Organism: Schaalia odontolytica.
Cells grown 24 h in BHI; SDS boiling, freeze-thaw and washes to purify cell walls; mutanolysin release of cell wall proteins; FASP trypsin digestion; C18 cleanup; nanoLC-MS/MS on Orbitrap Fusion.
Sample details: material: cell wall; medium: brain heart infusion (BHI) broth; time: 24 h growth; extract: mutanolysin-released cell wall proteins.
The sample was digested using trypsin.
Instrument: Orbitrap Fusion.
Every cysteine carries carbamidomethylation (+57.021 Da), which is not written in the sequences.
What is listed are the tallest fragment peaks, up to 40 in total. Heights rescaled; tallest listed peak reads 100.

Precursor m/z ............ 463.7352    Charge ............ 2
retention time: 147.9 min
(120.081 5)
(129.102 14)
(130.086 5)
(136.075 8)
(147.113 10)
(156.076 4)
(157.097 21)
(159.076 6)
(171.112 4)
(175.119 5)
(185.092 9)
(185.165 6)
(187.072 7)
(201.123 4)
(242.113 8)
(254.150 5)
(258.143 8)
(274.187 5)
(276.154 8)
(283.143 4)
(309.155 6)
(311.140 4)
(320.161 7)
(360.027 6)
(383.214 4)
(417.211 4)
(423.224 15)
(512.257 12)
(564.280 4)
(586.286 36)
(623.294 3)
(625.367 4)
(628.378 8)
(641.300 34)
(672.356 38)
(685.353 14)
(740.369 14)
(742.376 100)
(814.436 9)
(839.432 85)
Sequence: SPGVYFEK (confident, 99%)
Mods: none | Formula: C44H63N9O13 | Calculated mass: 925.4545 Da | Mass error: +1.4 ppm | Bonds covered: 7 of 7 | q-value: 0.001 | Precursor neutral mass: 925.456 Da | Stretches of unproven order: none
Peak annotations:
(120.081 5) <imm F>
(129.102 14) <y1-H2O>
(130.086 5) <y1-NH3>
(136.075 8) <imm Y>
(147.113 10) <y1>
(156.076 4) <n/a>
(157.097 21) <a2>
(159.076 6) <n/a>
(171.112 4) <n/a>
(175.119 5) <n/a>
(185.092 9) <b2>
(185.165 6) <n/a>
(187.072 7) <n/a>
(201.123 4) <n/a>
(242.113 8) <b3>
(254.150 5) <int PGV>
(258.143 8) <y2-H2O>
(274.187 5) <n/a>
(276.154 8) <y2>
(283.143 4) <int YF-CO>
(309.155 6) <n/a>
(311.140 4) <int YF>
(320.161 7) <int GVY>
(360.027 6) <n/a>
(383.214 4) <n/a>
(417.211 4) <int PGVY>
(423.224 15) <y3>
(512.257 12) <n/a>
(564.280 4) <int PGVYF>
(586.286 36) <y4>
(623.294 3) <n/a>
(625.367 4) <n/a>
(628.378 8) <n/a>
(641.300 34) <n/a>
(672.356 38) <n/a>
(685.353 14) <y5>
(740.369 14) <n/a>
(742.376 100) <y6>
(814.436 9) <n/a>
(839.432 85) <y7>